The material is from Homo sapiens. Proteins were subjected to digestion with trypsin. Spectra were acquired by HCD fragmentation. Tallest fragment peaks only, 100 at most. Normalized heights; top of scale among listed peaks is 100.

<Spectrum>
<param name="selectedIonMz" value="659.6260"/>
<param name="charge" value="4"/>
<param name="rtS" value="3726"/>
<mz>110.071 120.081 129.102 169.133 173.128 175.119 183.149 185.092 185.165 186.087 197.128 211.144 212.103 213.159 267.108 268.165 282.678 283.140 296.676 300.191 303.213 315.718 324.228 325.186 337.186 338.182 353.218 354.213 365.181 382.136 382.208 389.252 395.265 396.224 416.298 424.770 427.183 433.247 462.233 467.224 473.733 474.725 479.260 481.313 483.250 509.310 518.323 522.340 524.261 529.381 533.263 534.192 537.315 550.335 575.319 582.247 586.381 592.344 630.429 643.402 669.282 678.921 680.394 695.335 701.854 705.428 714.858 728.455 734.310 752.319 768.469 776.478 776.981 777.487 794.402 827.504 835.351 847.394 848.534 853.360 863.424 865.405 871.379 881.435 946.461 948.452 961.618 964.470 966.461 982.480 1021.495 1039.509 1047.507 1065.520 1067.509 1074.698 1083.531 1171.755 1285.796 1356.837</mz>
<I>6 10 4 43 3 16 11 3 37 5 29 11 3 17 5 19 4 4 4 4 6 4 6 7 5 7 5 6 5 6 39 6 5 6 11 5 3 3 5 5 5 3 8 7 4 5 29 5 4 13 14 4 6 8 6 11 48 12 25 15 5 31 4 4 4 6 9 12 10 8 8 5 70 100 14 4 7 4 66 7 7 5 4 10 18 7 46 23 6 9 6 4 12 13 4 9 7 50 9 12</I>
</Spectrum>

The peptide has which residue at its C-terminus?
Arginine (R).

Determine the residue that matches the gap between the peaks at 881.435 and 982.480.
The distance between the peaks is 101.045, which fits the residue mass of threonine (T), 101.048.

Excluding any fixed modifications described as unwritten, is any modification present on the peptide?
No.

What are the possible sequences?
VLSLHEDSTTPVANPLLAFTLIKR (99%)

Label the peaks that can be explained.
imm H = 110.071 | imm F = 120.081 | internal PV-CO = 169.133 | y1 = 175.119 | internal PL-CO = 183.149 | a2 = 185.165 | internal AN = 186.087 | internal PV = 197.128 | internal PL = 211.144 | internal NP = 212.103 | b2 = 213.159 | internal HE = 267.108 | internal PVA = 268.165 | internal ANP = 283.140 | b3 = 300.191 | y2 = 303.213 | y5^2+ = 315.718 | internal PLL = 324.228 | internal NPL = 325.186 | internal SLH = 338.182 | internal HED = 382.136 | internal PVAN = 382.208 | y6^2+ = 389.252 | b4-H2O = 395.265 | internal ANPL = 396.224 | y3 = 416.298 | y7^2+ = 424.770 | internal LAFT = 433.247 | internal SLHE = 467.224 | internal PVANP = 479.260 | y8^2+ = 481.313 | y14^3+ = 518.323 | a5 = 522.340 | y4 = 529.381 | b10-H2O^2+ = 533.263 | b5 = 550.335 | y10^2+ = 586.381 | internal PVANPL = 592.344 | y5 = 630.429 | y11^2+ = 643.402 | y12^2+ = 678.921 | y13^2+ = 728.455 | y14-NH3^2+ = 768.469 | y14^2+ = 776.981 | y14^2+ 13C = 777.487 | b7 = 794.402 | y15^2+ = 827.504 | y7 = 848.534 | b8-H2O = 863.424 | b8 = 881.435 | y8 = 961.618 | b9-H2O = 964.470 | b9 = 982.480 | b10-H2O = 1065.520 | y9 = 1074.698 | b10 = 1083.531 | y10 = 1171.755 | y11 = 1285.796 | y12 = 1356.837

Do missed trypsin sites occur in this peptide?
Missed after K23; count 1.

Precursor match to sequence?
The calculated m/z equals 659.6259; accordingly, the error equals +0.2 ppm.

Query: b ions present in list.
b2, b3, b5, b7, b8, b9 and b10.